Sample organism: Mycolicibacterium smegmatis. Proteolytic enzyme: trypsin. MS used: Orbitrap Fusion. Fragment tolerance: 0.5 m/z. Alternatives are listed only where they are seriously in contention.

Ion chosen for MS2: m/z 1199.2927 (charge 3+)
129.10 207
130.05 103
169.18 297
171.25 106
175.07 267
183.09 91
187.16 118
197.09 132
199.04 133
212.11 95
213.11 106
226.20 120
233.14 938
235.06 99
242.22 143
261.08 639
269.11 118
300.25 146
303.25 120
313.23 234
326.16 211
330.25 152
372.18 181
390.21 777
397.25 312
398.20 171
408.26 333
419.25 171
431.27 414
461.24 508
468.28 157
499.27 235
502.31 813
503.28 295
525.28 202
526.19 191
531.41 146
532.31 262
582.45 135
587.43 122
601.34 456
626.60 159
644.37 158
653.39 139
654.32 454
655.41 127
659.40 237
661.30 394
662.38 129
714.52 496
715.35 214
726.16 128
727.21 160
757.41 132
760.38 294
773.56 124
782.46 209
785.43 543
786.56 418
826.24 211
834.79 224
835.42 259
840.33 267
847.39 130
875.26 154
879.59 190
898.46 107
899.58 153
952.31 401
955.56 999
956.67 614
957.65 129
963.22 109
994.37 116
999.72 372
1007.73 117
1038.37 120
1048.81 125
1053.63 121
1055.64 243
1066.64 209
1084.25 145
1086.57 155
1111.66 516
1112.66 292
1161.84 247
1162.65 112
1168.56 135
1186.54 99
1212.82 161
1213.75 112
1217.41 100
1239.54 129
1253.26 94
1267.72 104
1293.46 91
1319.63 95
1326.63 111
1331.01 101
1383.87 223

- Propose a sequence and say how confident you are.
  M[Oxidation]IEAAEVSGELKPGGTIVEPTSGNTGVGLALVAQQR
Estimated confidence: high
Not ruled out: none

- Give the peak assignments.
    175.07 y1
  233.14 a2
  261.08 b2
  303.25 y2
  372.18 b3-18
  390.21 b3
  431.27 y3
  461.24 b4
  502.31 y4
  503.28 y4 M+1
  532.31 b5
  601.34 y5
  661.30 b6
  662.38 b6 M+1
  714.52 y6
  715.35 y6 M+1
  760.38 b7
  785.43 y7
  847.39 b8
  898.46 y8 or y27(3+)
  899.58 y18(2+)
  955.56 y9
  956.67 y9 M+1
  1111.66 y11
  1112.66 y11 M+1
  1161.84 y24(2+)
  1212.82 y12
  1213.75 y12 M+1
  1326.63 y13
  1383.87 y14

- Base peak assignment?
  m/z 955.56 is labelled y9, which refers to the last 9 residues (GLALVAQQR), charge 1+.

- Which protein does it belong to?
  Cystathionine beta-synthase (MSMEG_5270, A0R2X8), residues 51 to 86.